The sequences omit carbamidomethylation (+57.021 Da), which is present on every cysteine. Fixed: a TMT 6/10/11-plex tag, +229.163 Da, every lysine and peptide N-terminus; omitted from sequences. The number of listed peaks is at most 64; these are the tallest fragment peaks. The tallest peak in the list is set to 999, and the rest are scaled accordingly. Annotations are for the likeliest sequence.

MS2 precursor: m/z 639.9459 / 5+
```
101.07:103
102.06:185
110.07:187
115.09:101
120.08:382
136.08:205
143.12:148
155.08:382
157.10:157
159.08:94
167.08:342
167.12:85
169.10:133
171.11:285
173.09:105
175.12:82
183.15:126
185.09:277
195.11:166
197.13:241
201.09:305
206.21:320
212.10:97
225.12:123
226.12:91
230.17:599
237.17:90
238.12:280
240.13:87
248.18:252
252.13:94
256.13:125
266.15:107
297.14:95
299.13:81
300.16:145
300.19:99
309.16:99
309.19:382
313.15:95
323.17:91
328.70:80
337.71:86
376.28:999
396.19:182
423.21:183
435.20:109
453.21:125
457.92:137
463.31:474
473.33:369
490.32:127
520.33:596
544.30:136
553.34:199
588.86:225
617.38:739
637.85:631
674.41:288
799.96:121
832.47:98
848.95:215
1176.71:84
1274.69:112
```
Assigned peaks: none
Best match: unassigned
Observed mass: 3194.693 Da

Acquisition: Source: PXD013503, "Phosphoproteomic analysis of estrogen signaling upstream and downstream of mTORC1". Sampled organism(s): Homo sapiens. The study examines how estrogen signaling in breast cancer cells acts upstream and downstream of mTORC1 by comparing phosphoproteomes of cells treated with estrogen alone or with estrogen plus the mTOR inhibitor rapamycin. The samples were TMT-labelled and pooled, and each run holds all conditions mixed. Experimental condition: strain: MCF-7; material: cells; mixed conditions: estrogen; estrogen plus rapamycin. Instrument: Q Exactive.